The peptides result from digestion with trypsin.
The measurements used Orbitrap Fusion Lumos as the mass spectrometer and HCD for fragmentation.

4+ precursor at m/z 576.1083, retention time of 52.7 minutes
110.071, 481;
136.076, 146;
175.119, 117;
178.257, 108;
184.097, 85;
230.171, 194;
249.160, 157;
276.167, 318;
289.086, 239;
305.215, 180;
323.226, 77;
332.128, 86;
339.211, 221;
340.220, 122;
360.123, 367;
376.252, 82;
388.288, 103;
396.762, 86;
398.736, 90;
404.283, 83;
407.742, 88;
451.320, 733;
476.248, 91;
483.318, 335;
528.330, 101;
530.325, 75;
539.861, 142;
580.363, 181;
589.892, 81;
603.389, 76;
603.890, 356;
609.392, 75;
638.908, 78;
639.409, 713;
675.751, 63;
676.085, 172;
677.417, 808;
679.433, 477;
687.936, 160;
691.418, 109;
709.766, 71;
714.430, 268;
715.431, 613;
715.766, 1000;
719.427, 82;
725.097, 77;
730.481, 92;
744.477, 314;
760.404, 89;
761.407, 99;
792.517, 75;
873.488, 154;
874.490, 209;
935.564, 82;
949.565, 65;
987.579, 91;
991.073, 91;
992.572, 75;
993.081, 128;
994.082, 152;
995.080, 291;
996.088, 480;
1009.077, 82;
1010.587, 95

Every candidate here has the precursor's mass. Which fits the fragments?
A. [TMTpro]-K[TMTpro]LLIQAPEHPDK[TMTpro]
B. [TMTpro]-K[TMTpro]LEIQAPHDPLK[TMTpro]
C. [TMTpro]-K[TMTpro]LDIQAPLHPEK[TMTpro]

C, [TMTpro]-K[TMTpro]LDIQAPLHPEK[TMTpro].

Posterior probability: 99%
Fragment assignments: 110.071 = imm H | 305.215 = intact tag | 339.211 = y3(2+) | 398.736 = y4-18(2+) | 407.742 = y4(2+) | 451.320 = y1 | 483.318 = b3(2+) | 539.861 = b4(2+) | 580.363 = y2 | 603.890 = b5(2+) | 639.409 = b6(2+) | 677.417 = y3 | 687.936 = b7(2+) | 744.477 = b8(2+)